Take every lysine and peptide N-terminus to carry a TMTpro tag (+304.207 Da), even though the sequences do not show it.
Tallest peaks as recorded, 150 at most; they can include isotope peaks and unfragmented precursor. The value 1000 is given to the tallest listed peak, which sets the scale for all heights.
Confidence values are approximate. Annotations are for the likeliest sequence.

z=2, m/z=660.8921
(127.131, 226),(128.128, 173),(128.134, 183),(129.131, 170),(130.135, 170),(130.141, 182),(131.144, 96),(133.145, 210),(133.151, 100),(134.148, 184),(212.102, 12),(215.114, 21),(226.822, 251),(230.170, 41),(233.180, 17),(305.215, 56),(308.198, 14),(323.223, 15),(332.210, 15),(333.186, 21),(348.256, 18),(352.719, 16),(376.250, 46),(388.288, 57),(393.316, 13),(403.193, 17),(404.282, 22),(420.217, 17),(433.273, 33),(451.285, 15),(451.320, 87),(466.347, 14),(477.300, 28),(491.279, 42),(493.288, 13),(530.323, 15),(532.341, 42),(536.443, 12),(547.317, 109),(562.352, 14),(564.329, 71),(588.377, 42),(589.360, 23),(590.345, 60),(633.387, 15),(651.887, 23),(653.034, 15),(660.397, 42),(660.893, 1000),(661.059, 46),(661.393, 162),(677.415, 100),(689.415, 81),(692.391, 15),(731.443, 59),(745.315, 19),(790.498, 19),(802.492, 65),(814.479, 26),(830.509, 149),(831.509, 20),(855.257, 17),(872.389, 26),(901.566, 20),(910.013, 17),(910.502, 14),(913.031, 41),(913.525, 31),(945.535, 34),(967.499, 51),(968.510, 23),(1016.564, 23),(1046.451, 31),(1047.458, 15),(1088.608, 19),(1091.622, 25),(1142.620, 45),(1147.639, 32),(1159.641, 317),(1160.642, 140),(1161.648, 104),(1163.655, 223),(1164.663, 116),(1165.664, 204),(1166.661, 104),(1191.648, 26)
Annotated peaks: 333.19 = y3 +TGR | 420.22 = y4 +S | 731.44 = y7 +VLV | 830.51 = y8 +V | 945.54 = y9 +D | 376.25 = b1 +A | 491.28 = b2 +D | 590.35 = b3 +V | 689.42 = b4 +V | 802.49 = b5 +L | 901.57 = b6 +V | 215.11 = y2-NH3 | 403.19 = y4-NH3 | 348.26 = a1 | 562.35 = a3 | 651.89 = precursor-H2O(2+) | 660.89 = precursor(2+) | 305.22 = tag ion | 127.13 = tag reporter | 128.13 = tag reporter | 128.13 = tag reporter | 129.13 = tag reporter | 130.14 = tag reporter | 130.14 = tag reporter | 131.14 = tag reporter | 133.15 = tag reporter | 133.15 = tag reporter | 134.15 = tag reporter | 661.39 = precursor(2+) iso1 | 831.51 = y8 iso1
Possible identities:
- ADVVLVSTGR - 0.99
Formula: C51[13C]7H102N14[15N]2O18
Precursor mass error: -2.8 ppm
Explained intensity: 55%
Backbone bonds with an ion: 7 of 9
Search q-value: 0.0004
Protein: Dihydrolipoyl dehydrogenase (lpdA, Q6MJP0)
Position in protein: 267-276
Precursor neutral mass: 1319.770 Da
Order taken from the database: T8-R10

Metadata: The biological material was derived from Bdellovibrio bacteriovorus HD100. Recorded for this sample: strain: HD100 and K-12 MG1655; material: cell pellet; genotype: wild type; medium: Ca/HEPES buffer. Protease: trypsin. Spectra were acquired on Orbitrap Fusion Lumos.